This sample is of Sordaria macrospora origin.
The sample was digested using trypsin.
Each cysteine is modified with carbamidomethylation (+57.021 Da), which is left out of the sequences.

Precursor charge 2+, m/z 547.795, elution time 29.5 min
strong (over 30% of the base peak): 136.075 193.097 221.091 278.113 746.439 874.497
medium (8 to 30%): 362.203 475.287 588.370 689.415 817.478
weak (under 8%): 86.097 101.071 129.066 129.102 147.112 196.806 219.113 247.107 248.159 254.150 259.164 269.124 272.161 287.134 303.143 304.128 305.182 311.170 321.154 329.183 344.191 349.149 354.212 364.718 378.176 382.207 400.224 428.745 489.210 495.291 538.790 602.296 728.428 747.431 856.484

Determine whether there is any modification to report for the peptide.
The answer is no.

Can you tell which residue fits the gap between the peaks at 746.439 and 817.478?
For a gap of 71.039, the match is alanine (A), with residue mass 71.037.

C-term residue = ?
Lysine (K)

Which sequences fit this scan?
GYGAGTIIGGTK
How sure: confident

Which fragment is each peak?
  86.097 immonium L/I
  101.071 GA-CO internal
  129.066 GA internal
  129.102 y1-H2O
  136.075 immonium Y
  147.112 y1
  193.097 a2
  221.091 b2
  248.159 y2
  254.150 GTI-H2O internal
  272.161 GTI internal
  278.113 b3
  287.134 GAGT internal
  305.182 y3
  321.154 a4
  329.183 IGGT internal
  344.191 y4-H2O
  349.149 b4
  362.203 y4
  364.718 y8-H2O^2+
  428.745 y10-H2O^2+
  475.287 y5
  489.210 b6-H2O
  538.790 precursor-H2O^2+
  588.370 y6
  602.296 b7-H2O
  689.415 y7
  728.428 y8-H2O
  746.439 y8
  817.478 y9
  856.484 y10-H2O
  874.497 y10

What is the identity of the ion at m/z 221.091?
m/z 221.091 is labelled b2, which refers to the first 2 residues (GY), charge 1+.

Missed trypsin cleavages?
There are none.